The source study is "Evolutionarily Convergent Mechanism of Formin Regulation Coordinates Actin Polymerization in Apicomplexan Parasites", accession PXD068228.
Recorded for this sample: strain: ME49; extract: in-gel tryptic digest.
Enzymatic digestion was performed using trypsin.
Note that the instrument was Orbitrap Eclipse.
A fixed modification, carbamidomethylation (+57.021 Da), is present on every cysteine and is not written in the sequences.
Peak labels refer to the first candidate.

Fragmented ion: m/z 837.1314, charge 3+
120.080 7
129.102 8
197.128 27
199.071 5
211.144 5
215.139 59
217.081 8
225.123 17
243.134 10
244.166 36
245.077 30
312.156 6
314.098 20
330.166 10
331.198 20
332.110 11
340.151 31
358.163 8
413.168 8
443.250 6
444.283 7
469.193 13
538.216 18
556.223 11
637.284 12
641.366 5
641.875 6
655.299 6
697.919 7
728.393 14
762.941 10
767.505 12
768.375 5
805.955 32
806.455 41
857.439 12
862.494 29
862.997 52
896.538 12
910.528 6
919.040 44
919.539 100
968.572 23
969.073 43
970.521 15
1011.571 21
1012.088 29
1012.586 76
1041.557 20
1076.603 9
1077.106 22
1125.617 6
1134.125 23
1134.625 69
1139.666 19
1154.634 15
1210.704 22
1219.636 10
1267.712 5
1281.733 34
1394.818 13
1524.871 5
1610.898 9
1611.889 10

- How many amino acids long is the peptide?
  23 amino acid residues.

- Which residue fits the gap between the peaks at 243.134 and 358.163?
  The step is 115.029; aspartate (D) has residue mass 115.027 and matches it.

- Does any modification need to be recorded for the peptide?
  No, there is none to report.

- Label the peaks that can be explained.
  244.166 (y(2) +PK), 331.198 (y(3) +S), 444.283 (y(4) +L), 767.505 (y(7) +PLL), 896.538 (y(8) +E), 1011.571 (y(9) +D), 1139.666 (y(10) +K), 1210.704 (y(11) +A), 1281.733 (y(12) +A), 641.366 (y(12) 2+), 1394.818 (y(13) +I), 697.919 (y(13) 2+), 1610.898 (y(15) +SE), 805.955 (y(15) 2+), 862.494 (y(16) 2+ +L), 919.040 (y(17) 2+ +L), 968.572 (y(18) 2+ +V), 1012.088 (y(19) 2+ +S), 1076.603 (y(20) 2+ +E), 1134.125 (y(21) 2+ +D), 243.134 (b(2) +EL), 358.163 (b(3) +D), 129.102 (y(1)-H2O), 910.528 (y(17)-NH3 2+), 1125.617 (y(21)-NH3 2+), 225.123 (b(2)-H2O), 340.151 (b(3)-H2O), 469.193 (b(4)-H2O), 556.223 (b(5)-H2O), 655.299 (b(6)-H2O), 768.375 (b(7)-H2O), 215.139 (a(2)), 330.166 (a(3)), 199.071 (internal ES-H2O), 211.144 (internal PL), 217.081 (internal ES), 245.077 (internal DE), 314.098 (internal DES-H2O), 332.110 (internal DES), 443.250 (internal LLSE), 806.455 (y(15) 2+ isotope), 862.997 (y(16) 2+ isotope), 969.073 (y(18) 2+ isotope), 1611.889 (y(15) isotope)

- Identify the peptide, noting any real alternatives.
  ELDESVLLSEIAAKDEPLLLSPK [90%]

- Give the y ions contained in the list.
  y2, y3, y4, y7, y8, y9, y10, y11, y12, y13, y15, y16, y17, y18, y19, y20 and y21.

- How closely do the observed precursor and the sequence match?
  Taking 837.1264 as the calculated m/z, the error equals +5.9 ppm.